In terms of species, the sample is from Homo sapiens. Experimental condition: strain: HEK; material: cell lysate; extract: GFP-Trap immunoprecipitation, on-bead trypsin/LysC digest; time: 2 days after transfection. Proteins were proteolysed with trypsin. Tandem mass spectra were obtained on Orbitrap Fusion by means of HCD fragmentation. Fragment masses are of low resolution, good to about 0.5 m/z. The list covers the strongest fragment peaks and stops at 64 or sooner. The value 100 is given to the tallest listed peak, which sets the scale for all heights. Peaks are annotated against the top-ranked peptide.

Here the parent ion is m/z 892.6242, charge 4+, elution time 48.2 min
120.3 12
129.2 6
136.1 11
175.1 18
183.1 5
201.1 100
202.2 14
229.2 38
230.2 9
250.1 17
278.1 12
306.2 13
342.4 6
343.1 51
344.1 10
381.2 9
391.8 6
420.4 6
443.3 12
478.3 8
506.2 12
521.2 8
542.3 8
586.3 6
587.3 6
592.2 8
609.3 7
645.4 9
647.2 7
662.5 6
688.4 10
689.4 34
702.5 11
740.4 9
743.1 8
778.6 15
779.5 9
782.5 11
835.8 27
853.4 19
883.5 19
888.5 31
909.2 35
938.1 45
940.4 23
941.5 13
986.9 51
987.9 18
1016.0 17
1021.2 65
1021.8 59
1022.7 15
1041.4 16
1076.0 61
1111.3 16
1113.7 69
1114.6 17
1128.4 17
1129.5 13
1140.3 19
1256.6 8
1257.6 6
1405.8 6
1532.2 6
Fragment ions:
a2 201.1
y30+++ 1113.7
y19++ or y28+++ 1021.2
y27+++ 986.9
b3 343.1
y26+++ 938.1
b2 229.2
y8 940.4
y16++ 853.4
y1 175.1
y10 1128.4
y9 1041.4
y10 isotope 1129.5
y8 isotope 941.5
y2 306.2
imm F 120.3
b4 506.2
y3 443.3
y6 782.5
y12++ 702.5
imm Y 136.1
b19+++ 688.4
y5 645.4
y9++ 521.2
a4 478.3
y4 542.3
y11 1256.6
b5-NH3 592.2
b5 609.3
y7++ 420.4
y6++ 391.8
y11 isotope 1257.6
Proposed sequence: DLNYCFSGMSDHRYGDGGSTFQSTTGHCVHMR as its M+1 isotope
Confidence: 90%
Precursor neutral mass: 3566.468 Da (M+1 peak)